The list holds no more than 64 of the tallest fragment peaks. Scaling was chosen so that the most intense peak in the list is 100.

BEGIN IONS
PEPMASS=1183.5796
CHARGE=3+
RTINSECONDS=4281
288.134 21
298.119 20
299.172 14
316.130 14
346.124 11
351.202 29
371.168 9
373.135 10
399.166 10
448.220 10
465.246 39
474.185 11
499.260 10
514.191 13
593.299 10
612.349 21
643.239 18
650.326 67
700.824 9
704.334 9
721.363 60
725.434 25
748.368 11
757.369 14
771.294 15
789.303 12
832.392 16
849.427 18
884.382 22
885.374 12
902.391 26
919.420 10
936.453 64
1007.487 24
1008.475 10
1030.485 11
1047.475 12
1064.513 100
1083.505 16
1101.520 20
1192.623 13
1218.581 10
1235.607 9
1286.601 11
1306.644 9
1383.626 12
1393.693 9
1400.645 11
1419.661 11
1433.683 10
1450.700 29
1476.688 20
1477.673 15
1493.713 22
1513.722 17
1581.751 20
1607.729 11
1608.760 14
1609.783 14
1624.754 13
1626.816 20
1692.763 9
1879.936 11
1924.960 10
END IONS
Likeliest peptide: none found

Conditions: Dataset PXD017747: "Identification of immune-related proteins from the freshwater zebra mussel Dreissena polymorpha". Organism of origin: Dreissena polymorpha. Digestion: trypsin. Instrument: Q Exactive HF.